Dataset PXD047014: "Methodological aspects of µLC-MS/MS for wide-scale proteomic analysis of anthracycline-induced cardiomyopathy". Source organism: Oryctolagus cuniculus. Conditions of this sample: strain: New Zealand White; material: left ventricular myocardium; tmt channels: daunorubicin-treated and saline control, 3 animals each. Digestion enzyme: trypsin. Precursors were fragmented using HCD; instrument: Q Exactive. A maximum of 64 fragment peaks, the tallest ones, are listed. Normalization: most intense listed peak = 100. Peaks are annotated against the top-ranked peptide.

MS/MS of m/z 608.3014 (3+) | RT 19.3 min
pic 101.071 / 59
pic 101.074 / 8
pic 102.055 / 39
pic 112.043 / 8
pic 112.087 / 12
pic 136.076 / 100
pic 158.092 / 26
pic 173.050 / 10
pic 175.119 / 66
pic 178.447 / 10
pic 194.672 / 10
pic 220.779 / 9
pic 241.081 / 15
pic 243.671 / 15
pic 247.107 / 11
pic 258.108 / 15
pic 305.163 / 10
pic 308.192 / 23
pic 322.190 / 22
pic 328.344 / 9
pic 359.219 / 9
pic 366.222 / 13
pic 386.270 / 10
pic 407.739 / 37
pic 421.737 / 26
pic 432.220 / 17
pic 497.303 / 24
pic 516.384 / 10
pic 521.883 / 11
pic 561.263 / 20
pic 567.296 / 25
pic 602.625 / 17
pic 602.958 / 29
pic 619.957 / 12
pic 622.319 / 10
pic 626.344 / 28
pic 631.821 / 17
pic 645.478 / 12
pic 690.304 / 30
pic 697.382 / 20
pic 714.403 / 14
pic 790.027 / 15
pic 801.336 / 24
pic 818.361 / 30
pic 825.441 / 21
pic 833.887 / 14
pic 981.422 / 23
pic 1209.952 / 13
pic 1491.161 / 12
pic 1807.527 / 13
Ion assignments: y1 +R (175.119), y3 +QE (432.220), y4 +E (561.263), y5 +E (690.304), y6 +Q (818.361), y7 +Y (981.422), b1 +[TMT6plex]-R (386.270), b3^2+ +QE (322.190), b4 +A (714.403), b5^2+ +Q (421.737), b7^2+ +YQ (567.296), b8^2+ +E (631.821), y1-NH3 (158.092), y6-NH3 (801.336), b2-NH3 (497.303), b3-NH3 (626.344), b4-NH3 (697.382), b5-NH3 (825.441), precursor-NH3^3+ (602.625), int. QE (258.108), immonium Q (101.071), immonium E (102.055), immonium R-NH3 (112.087), immonium Y (136.076), precursor-NH3^3+ M+1 (602.958)
Interpretation: [TMT6plex]-RQEAQYQEEQER (0.99)
Modifications: a TMT 6/10/11-plex tag on the N-terminus
Molecular formula: C72[13C]4H120N23[15N]O28
Calculated monoisotopic mass: 1821.8808 Da
Explained intensity: 69%
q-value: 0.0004
Source protein: LIM domain 7 (LMO7, A0A5F9CCE3)
Position in protein: 1510-1521
Taxon: Oryctolagus cuniculus
Residues the ladder does not order: Q2-E3, Q10-E11